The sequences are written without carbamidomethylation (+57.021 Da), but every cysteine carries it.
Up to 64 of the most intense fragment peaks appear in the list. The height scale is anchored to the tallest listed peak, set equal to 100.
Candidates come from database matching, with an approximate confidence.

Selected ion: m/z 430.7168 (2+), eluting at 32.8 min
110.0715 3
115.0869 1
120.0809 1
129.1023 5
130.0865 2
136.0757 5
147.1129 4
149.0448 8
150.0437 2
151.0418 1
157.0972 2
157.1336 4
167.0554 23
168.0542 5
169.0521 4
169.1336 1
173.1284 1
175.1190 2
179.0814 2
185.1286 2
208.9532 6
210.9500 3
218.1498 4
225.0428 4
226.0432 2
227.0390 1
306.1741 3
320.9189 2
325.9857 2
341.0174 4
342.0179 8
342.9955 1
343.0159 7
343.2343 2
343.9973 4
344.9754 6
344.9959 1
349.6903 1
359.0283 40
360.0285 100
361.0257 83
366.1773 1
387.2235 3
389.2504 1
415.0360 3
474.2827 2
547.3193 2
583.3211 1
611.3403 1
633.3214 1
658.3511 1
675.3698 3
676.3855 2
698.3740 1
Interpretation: [Carbamyl]-YAHIDAK (prob. 0.30)
Precursor neutral mass: 859.419 Da
Explained peaks: y1 = 147.1129 | y2 = 218.1498 | y5 = 583.3211 | y1-H2O = 129.1023 | y1-NH3 = 130.0865 | a1 = 179.0814 | immonium H = 110.0715 | immonium Y = 136.0757

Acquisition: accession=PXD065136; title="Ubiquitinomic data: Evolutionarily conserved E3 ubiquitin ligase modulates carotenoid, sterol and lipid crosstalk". Organism(s): Phaffia rhodozyma. The sample: strain: CBS 6938; genotype: wild type; material: cells; time: 12 h culture; extract: K-ε-GG ubiquitin remnant peptide enrichment. The digestion used trypsin. Instrument: Q Exactive HF-X; fragmentation: HCD.